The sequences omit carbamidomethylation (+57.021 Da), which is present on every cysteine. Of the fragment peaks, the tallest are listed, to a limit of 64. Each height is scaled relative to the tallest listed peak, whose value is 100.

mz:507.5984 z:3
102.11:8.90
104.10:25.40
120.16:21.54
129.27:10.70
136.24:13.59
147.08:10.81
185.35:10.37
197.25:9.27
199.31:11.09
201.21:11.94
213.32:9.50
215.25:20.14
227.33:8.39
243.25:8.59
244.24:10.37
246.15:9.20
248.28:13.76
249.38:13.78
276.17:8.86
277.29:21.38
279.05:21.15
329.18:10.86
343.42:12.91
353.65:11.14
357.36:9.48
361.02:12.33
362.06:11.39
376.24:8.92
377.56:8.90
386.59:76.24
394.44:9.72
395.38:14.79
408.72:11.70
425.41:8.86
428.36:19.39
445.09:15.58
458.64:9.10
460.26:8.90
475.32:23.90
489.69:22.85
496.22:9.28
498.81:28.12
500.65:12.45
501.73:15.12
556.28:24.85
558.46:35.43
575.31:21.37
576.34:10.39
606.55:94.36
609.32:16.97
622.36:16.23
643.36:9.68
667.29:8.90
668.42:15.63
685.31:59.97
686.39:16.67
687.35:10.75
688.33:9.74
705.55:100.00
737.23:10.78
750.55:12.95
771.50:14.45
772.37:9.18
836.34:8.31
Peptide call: KDIAQEMVMNLTK
Confidence: confident, 99%
Formula: C64H113N17O21S2
Intensity explained: 37%
Cleavages seen: 10 of 12
Protein match: Cone cGMP-specific 3',5'-cyclic phosphodiesterase subunit alpha' (Pde6c, Q91ZQ1)
Species: Mus musculus
Measured neutral mass: 1519.773 Da
Assignments: 104.10: imm M; 147.08: y1; 244.24: b2; 248.28: y2; 357.36: b3; 408.72: b7++; 428.36: b4; 458.64: b8++; 475.32: y4; 556.28: b5; 606.55: y5; 685.31: b6; 686.39: b6 isotope; 705.55: y6

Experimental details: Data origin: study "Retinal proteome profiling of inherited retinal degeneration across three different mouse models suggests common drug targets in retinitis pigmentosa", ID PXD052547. The sample material stems from Mus musculus. Sample details: material: retina; genotype: RhoP23H/WT heterozygous; health: retinitis pigmentosa model (autosomal dominant). Digestion enzyme: trypsin. Mass spectrometer: Orbitrap Fusion Lumos. Fragmentation method: HCD. Fragment m/z values are accurate only to about 0.5.